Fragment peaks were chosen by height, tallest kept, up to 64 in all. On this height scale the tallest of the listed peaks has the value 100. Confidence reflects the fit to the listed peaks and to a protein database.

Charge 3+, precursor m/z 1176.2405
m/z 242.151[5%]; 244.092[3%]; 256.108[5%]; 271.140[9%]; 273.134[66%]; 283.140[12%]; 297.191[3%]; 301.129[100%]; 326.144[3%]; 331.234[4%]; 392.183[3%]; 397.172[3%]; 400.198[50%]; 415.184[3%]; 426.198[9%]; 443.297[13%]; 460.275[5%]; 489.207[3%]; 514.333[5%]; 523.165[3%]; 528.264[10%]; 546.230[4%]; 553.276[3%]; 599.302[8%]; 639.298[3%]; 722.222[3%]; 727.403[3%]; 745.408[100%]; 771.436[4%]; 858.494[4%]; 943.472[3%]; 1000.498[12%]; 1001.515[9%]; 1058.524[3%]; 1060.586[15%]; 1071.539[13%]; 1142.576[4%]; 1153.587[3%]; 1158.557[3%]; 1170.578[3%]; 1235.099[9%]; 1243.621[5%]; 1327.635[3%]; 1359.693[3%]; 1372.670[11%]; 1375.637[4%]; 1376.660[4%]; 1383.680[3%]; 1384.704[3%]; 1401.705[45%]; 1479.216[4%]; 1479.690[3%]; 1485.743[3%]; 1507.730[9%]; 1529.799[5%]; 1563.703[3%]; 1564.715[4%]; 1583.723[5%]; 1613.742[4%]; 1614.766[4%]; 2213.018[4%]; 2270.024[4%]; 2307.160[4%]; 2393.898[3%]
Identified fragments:
y7	745.41
b2	301.13
a2	273.13
b3	400.20
y13	1401.71
y10	1060.59
internal-PSTEL	528.26
y27(2+)	1507.73
y22(2+)	1235.10
internal-PSTELA	599.30
y14	1529.80
y4	460.28
y3	331.23
y26(2+)	1479.22
y8	858.49
b14	1613.74
y7-H2O	727.40
b9	1058.52
y13-NH3	1384.70
y13-H2O	1383.68
internal-PSTE	415.18
internal-PNN	326.14
y21(2+)	1153.59
precursor-NH3(3+)	1170.58
internal-PNNY	489.21
Peptide: [Carbamidomethyl]-GWVLGPNNYYSFASQQQKPEDTTIPSTELAK
Probability correct: 0.35

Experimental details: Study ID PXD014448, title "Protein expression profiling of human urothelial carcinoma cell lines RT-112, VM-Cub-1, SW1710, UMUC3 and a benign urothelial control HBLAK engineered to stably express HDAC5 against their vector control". organism=Homo sapiens. Experimental condition: strain: UM-UC-3; material: cultured cells; genotype: empty vector control; health: urothelial carcinoma; medium: DMEM GlutaMAX with 10% fetal calf serum. For digestion, trypsin was used. MS2 spectra: HCD, acquired on Q Exactive.